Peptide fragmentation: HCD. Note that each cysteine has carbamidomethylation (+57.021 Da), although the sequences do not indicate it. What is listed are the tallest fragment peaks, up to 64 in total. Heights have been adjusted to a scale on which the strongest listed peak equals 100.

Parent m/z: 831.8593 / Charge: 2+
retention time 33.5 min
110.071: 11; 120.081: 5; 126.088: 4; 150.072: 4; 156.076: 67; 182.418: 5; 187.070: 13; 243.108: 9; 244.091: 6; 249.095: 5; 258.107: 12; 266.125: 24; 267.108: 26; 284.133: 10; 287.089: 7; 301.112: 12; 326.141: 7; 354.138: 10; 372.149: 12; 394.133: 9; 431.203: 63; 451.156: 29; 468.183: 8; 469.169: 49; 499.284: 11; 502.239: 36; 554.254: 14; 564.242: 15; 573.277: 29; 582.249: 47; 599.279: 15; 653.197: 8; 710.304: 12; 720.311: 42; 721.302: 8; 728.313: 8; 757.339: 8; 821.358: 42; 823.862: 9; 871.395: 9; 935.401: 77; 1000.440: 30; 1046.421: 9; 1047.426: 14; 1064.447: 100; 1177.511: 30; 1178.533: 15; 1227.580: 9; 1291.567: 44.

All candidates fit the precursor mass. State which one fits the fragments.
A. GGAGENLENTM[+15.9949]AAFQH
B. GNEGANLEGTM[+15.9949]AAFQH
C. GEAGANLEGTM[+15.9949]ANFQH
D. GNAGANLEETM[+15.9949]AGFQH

A = GGAGENLENTM[+15.9949]AAFQH. Matched b and y ions stand at 14 for A, 8 for B, 6 for C and 5 for D.

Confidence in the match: 0.99
Peaks accounted for: [(156.076, "y(1)"), (284.133, "y(2)"), (431.203, "y(3)"), (502.239, "y(4)"), (573.277, "y(5)"), (720.311, "y(6)"), (821.358, "y(7)"), (935.401, "y(8)"), (1064.447, "y(9)"), (1291.567, "y(11)"), (243.108, "b(4)"), (372.149, "b(5)"), (599.279, "b(7)"), (728.313, "b(8)"), (266.125, "y(2)-H2O"), (267.108, "y(2)-NH3"), (1000.440, "y(9)-CH4SO"), (354.138, "b(5)-H2O"), (468.183, "b(6)-H2O"), (469.169, "b(6)-NH3"), (582.249, "b(7)-NH3"), (710.304, "b(8)-H2O"), (187.070, "int. GE"), (244.091, "int. EN"), (258.107, "int. AGE"), (301.112, "int. GEN"), (110.071, "imm H"), (120.081, "imm F")]